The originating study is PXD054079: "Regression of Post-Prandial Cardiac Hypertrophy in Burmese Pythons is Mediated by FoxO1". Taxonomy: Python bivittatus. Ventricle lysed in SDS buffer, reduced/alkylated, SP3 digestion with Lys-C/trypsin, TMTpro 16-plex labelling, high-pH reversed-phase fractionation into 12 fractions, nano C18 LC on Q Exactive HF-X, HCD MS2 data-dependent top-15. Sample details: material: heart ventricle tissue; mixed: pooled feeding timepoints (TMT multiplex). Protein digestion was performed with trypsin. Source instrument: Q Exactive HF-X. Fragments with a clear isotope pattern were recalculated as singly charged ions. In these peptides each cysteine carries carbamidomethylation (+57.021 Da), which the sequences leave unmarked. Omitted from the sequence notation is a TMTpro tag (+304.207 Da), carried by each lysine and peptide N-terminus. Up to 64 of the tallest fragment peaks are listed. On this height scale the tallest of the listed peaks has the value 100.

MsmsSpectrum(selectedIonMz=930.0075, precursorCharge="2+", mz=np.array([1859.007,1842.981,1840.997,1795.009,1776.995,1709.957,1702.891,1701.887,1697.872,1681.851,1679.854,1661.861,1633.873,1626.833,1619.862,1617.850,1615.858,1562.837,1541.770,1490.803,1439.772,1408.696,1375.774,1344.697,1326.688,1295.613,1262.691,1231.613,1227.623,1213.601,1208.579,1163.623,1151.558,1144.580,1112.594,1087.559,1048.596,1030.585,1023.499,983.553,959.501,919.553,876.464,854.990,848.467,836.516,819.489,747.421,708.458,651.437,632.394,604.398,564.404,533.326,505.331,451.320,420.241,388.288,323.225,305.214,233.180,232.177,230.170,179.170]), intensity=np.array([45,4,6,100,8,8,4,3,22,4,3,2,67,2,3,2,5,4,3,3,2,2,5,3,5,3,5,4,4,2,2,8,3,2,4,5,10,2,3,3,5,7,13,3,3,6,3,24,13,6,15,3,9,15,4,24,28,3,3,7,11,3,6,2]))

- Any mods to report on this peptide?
  Yes, record oxidation on M6.

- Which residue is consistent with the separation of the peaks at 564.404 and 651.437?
  Observed difference: 87.033. Matching residue: serine (S). Residue mass: 87.032.

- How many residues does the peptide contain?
  Its length is 11 residues.

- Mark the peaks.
  cleaved tag 305.214, b1 420.241, y1 451.320, a2 505.331, b2 533.326, y2 564.404, a3 604.398, b3 632.394, y3 651.437, y4 708.458, b4 747.421, y5-NH3 819.489, y5 836.516, a5 848.467, b5 876.464, y6-CH4SO 919.553, b6-CH4SO 959.501, y6 983.553, b6 1023.499, y7-CH4SO 1048.596, b7-CH4SO 1087.559, y7 1112.594, b8-CH4SO 1144.580, b7 1151.558, y8-CH4SO 1163.623, b8 1208.579, y8 1227.623, b9-CH4SO 1231.613, y9-CH4SO 1262.691, b9 1295.613, y9 1326.688, b10-CH4SO 1344.697, y10-CH4SO 1375.774, b10 1408.696, y10 1439.772, prec 1859.007

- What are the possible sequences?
  DIVDEM(ox)QGSLK [0.99]